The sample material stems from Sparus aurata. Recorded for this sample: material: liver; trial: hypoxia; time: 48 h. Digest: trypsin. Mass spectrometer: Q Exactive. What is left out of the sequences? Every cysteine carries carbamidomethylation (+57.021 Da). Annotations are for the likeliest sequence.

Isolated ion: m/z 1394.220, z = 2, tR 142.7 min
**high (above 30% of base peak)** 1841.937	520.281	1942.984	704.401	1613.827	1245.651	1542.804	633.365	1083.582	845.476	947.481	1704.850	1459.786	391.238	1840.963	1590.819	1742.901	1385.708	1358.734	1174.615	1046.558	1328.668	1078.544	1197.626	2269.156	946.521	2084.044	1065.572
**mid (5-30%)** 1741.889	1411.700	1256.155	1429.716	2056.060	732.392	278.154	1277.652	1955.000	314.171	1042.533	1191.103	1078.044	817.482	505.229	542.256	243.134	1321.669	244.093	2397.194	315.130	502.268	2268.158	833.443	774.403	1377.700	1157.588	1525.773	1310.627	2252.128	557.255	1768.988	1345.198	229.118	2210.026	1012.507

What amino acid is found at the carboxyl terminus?
Lysine, i.e. K.

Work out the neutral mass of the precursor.
Multiplying (m/z − 1.00728) by 2 gives a neutral mass of 2786.425 Da.

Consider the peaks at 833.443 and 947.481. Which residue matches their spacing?
The spacing comes out at 114.038. That corresponds to asparagine (N), residue mass 114.043.

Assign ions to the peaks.
278.154 -> y2; 391.238 -> y3; 520.281 -> y4; 633.365 -> y5; 704.401 -> y6; 833.443 -> y7; 947.481 -> y8; 1046.558 -> y9; 1174.615 -> y10; 1245.651 -> y11; 1358.734 -> y12; 1459.786 -> y13; 1590.819 -> y14; 1704.850 -> y15; 1841.937 -> y16; 1942.984 -> y17; 2056.060 -> y18; 732.392 -> b6; 845.476 -> b7; 946.521 -> b8; 1083.582 -> b9; 1197.626 -> b10; 1328.668 -> b11; 1429.716 -> b12; 1542.804 -> b13; 1613.827 -> b14; 1741.889 -> b15; 1840.963 -> b16; 1955.000 -> b17; 2084.044 -> b18; 1042.533 -> b18++; 1078.044 -> b19++; 2268.158 -> b20; 2397.194 -> b21; 502.268 -> y4-H2O; 1157.588 -> y10-NH3; 1065.572 -> b9-H2O; 1411.700 -> b12-H2O; 1525.773 -> b13-NH3; 817.482 -> a7; 1385.708 -> parent-NH3++; 229.118 -> int. LD; 243.134 -> int. IE; 244.093 -> int. NE; 314.171 -> int. EAI; 315.130 -> int. NEA; 505.229 -> int. LDEF; 1078.544 -> b19++ isotope; 1742.901 -> b15 isotope; 2269.156 -> b20 isotope

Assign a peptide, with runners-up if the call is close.
VKLDEFITHNMTLAQVNEAIELMK
Est. probability: 0.98

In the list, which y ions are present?
y2, y3, y4, y5, y6, y7, y8, y9, y10, y11, y12, y13, y14, y15, y16, y17 and y18.

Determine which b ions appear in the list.
b6, b7, b8, b9, b10, b11, b12, b13, b14, b15, b16, b17, b18, b19, b20 and b21.

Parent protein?
Alcohol dehydrogenase 1 (LOC115566466, A0A671WN04), residues 341 to 364.

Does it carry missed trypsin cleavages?
The missed-cleavage count is 1, with no cut after K2.